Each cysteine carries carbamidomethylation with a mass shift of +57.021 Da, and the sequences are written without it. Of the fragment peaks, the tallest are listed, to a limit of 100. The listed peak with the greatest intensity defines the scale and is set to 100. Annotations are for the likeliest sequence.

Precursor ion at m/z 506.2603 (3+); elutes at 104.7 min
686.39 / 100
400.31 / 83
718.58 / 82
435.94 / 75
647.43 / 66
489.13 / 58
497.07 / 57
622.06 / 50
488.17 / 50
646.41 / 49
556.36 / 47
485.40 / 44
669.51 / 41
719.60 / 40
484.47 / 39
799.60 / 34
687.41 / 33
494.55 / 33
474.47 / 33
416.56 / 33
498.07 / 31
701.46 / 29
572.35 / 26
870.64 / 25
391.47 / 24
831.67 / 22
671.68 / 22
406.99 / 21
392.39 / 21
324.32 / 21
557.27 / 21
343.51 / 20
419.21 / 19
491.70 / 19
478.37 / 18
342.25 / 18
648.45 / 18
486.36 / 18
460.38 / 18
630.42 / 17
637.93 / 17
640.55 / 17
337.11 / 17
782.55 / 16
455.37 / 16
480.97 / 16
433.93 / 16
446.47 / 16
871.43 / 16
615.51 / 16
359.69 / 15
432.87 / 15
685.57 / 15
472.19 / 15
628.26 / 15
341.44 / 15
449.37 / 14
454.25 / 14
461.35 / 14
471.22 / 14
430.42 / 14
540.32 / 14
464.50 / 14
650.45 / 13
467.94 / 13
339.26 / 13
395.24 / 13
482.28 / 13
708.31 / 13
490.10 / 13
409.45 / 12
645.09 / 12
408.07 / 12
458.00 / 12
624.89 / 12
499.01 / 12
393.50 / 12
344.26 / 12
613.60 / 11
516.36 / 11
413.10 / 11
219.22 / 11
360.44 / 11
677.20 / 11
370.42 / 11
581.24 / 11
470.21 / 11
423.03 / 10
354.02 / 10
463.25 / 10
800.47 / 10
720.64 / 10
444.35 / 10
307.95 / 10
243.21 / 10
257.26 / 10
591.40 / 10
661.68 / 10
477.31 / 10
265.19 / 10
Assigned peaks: 243.21 [b2] | 400.31 [b7²⁺] | 416.56 [y7²⁺] | 435.94 [b8²⁺] | 556.36 [b10-H2O²⁺] | 615.51 [b5] | 622.06 [b11²⁺] | 637.93 [y11²⁺] | 647.43 [y5] | 648.45 [y5 iso1] | 718.58 [y6] | 719.60 [y6 iso1] | 799.60 [b7] | 800.47 [b7 iso1] | 831.67 [y7] | 870.64 [b8]
Match: IEDEQALAMQLQK
Assignment confidence: 98%
Competing matches: -
Theoretical neutral mass: 1515.7603 Da; Mass error: -0.8 ppm; Bond coverage: 6 of 12; Neutral mass: 1515.759 Da; Residues whose order the peaks leave open: I1-E2, D3-Q5, M9-L11, Q12-K13

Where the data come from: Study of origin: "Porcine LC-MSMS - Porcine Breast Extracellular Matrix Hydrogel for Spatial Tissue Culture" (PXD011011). The analysed material came from Sus scrofa domesticus. Proteomic characterisation of the extracellular matrix extracted from decellularised porcine breast fatty tissue, used to make hydrogels and porous scaffolds for spatial culture of human breast cells. Decellularisation with detergents (conventional method versus a modified method) was followed by protein extraction with a urea/thiourea gradient and LC-MS/MS identification. Conditions of this sample: material: decellularized breast fatty tissue extracellular matrix. Enzyme: trypsin. Measured on LTQ Orbitrap Elite. Fragment tolerance: 0.5 m/z.